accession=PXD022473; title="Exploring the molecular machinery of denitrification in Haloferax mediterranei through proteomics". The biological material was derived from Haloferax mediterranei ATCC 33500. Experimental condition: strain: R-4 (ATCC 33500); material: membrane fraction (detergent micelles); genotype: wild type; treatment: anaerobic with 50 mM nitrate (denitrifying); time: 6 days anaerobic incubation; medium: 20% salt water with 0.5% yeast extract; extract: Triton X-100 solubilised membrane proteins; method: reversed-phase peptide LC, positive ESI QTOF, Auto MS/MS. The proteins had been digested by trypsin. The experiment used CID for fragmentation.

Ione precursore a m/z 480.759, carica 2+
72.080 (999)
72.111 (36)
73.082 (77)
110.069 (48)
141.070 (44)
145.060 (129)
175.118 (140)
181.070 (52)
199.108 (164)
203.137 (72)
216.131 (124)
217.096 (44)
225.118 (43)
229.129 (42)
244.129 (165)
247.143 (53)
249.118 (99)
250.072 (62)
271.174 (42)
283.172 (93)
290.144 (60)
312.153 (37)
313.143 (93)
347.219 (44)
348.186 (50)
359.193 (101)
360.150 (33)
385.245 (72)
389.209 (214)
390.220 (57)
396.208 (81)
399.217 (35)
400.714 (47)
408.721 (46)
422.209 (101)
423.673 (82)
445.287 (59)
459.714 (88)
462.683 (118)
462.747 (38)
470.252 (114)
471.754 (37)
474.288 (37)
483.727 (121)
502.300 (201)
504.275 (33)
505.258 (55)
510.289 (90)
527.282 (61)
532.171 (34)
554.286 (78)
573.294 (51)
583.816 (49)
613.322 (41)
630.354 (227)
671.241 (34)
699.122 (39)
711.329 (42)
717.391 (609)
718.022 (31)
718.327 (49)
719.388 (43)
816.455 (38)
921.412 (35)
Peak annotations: 175.118 -> y(1), 290.144 -> y(2), 389.209 -> y(3), 502.300 -> y(4), 630.354 -> y(5), 717.391 -> y(6), 359.193 -> y(6)++, 816.455 -> y(7), 145.060 -> b(2), 244.129 -> b(3), 613.322 -> y(5)-NH3, 554.286 -> b(6)-H2O, 216.131 -> a(3), 471.754 -> p-H2O++, 72.080 -> imm. V, 73.082 -> imm. V iso1
Peptide call: SGVSQLVDR
How sure: confident, 99%
Mods: none
Chemical formula: C39H69N13O15
Calculated mass: 959.5036 Da
Cleavages seen: 7 of 8
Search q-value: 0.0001
Residues the ladder does not order: S1-G2